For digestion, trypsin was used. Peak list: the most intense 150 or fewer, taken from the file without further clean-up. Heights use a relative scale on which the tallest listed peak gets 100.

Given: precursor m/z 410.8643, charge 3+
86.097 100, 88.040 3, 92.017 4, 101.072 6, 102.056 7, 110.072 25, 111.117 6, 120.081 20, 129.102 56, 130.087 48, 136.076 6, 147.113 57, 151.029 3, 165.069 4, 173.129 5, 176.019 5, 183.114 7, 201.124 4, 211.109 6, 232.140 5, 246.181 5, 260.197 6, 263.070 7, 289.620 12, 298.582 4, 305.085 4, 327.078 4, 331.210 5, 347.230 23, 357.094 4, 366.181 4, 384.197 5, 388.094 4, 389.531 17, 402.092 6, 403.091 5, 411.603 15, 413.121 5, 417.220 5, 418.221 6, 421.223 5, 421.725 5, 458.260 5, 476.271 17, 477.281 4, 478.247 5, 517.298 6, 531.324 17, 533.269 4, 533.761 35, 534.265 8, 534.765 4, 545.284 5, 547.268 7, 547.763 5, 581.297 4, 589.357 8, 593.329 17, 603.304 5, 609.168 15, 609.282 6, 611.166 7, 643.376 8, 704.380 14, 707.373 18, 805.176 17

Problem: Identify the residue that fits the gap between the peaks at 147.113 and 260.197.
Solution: The gap is 113.084, which matches leucine or isoleucine (L/I), residue mass 113.084.

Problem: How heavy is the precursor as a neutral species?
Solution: Taking the proton mass 1.00728 off the m/z and then multiplying by 3 gives 1229.571 Da.

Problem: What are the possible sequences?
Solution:
- M[+15.9949]QNHDLESIK: 99%

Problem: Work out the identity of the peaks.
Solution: 147.113: y1; 260.197: y2; 347.230: y3; 476.271: y4; 589.357: y5; 704.380: y6; 421.223: y7++; 478.247: y8++; 129.102: y1-H2O; 130.087: y1-NH3; 458.260: y4-H2O; 533.269: y9-H2O++; 533.761: y9-NH3++; 389.531: parent-CH4SO+++; 173.129: int(SI-CO); 183.114: int(SI-H2O); 201.124: int(SI); 86.097: imm. L/I; 88.040: imm. D; 101.072: imm. Q; 102.056: imm. E; 110.072: imm. H; 421.725: y7++ isotope; 534.265: y9-NH3++ isotope; 534.765: y9-NH3++ 2nd isotope

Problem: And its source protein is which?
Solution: FKBP-type peptidyl-prolyl cis-trans isomerase SlyD (slyD, O25748, Helicobacter pylori), residues 1 to 10.

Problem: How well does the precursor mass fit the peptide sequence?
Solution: Theory gives m/z 410.8643; the error is then 0.0 ppm.

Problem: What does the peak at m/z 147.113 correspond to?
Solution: The identity of the m/z 147.113 peak is y1: the last residue (K), charge 1+.